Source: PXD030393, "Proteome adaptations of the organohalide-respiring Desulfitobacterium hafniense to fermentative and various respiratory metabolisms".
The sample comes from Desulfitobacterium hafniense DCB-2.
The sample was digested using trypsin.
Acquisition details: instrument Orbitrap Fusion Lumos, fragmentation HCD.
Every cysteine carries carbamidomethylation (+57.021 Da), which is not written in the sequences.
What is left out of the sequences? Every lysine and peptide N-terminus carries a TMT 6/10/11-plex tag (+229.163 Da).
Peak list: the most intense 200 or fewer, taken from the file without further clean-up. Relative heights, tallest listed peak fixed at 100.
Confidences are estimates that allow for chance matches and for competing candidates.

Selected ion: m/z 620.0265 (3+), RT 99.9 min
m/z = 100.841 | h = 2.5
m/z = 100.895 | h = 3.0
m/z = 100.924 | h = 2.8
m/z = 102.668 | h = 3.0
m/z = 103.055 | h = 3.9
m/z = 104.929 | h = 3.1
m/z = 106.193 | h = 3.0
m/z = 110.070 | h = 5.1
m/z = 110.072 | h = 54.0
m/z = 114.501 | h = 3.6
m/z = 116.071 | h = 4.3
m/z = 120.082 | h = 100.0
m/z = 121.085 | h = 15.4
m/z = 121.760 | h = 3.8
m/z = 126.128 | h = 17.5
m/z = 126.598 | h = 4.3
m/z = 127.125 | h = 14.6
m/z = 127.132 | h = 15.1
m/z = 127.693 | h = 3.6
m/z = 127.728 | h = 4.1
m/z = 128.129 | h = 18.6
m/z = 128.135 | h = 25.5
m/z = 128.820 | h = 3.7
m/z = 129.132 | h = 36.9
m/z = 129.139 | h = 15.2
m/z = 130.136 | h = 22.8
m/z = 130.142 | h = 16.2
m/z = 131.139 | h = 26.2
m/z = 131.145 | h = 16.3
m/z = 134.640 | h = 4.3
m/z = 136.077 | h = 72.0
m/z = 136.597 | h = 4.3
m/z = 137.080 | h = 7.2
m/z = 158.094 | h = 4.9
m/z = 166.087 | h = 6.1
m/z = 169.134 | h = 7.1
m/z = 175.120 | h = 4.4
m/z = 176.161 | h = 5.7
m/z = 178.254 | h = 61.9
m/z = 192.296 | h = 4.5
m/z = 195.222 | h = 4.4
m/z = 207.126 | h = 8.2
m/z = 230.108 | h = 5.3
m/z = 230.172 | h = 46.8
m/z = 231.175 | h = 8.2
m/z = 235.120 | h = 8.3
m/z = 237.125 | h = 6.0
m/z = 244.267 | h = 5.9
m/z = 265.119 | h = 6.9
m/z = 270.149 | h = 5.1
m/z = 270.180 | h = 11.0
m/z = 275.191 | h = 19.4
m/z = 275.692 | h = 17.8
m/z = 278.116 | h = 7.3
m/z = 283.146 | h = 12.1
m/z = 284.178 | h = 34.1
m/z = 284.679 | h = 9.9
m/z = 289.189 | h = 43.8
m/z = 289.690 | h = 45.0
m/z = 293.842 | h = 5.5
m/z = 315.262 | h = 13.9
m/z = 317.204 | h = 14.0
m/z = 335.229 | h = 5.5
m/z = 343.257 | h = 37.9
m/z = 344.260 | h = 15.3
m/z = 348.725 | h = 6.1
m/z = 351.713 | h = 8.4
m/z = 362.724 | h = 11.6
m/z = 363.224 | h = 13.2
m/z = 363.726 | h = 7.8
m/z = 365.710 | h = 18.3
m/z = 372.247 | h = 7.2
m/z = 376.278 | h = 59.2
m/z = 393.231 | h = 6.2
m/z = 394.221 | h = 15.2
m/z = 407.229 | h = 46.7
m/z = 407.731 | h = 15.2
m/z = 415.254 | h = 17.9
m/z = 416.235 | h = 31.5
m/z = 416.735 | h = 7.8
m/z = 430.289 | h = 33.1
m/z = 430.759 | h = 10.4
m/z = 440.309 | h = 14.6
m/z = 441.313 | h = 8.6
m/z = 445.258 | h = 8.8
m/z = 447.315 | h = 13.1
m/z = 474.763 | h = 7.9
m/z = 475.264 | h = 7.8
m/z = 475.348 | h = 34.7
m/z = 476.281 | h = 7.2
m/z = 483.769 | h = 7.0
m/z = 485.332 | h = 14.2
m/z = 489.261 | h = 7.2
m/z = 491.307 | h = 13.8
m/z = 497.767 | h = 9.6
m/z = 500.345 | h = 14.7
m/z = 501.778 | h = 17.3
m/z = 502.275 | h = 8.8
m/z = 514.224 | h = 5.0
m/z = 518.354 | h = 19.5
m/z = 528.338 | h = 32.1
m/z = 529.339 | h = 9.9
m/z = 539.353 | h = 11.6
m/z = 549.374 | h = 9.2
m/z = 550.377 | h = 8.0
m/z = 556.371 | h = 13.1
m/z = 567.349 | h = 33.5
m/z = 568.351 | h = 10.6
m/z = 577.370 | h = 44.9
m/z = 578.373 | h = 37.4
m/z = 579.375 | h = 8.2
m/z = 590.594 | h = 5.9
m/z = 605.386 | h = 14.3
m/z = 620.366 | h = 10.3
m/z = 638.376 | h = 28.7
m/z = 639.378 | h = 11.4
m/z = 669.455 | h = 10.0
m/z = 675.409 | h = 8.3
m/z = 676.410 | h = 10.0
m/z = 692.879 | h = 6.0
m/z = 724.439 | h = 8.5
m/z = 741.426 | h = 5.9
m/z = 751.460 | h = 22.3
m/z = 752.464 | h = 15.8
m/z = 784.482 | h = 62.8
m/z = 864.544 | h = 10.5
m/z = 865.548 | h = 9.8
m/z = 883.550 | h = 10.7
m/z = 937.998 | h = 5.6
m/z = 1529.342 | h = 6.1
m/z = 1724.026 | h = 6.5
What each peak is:
- 376.278: y1
- 491.307: y2
- 638.376: y3
- 751.460: y4
- 864.544: y5
- 317.204: b1
- 430.289: b2
- 567.349: b3
- 284.178: b3++
- 365.710: b4++
- 416.235: b5++
- 497.767: b6++
- 620.366: y3-H2O
- 407.229: b5-H2O++
- 539.353: a3
- 110.072: H immonium
- 120.082: F immonium
- 136.077: Y immonium
- 230.172: whole tag
- 126.128: reporter
- 127.125: reporter
- 127.132: reporter
- 128.129: reporter
- 128.135: reporter
- 129.132: reporter
- 129.139: reporter
- 130.136: reporter
- 130.142: reporter
- 131.139: reporter
- 131.145: reporter
- 121.085: F immonium isotope
- 137.080: Y immonium isotope
- 231.175: whole tag isotope
- 284.679: b3++ isotope
- 407.731: b5-H2O++ isotope
- 416.735: b5++ isotope
- 568.351: b3 isotope
- 639.378: y3 isotope
- 752.464: y4 isotope
- 865.548: y5 isotope
Plausible peptides:
- SLHYTYLLFDK 99%
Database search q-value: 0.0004; Order taken from the database: none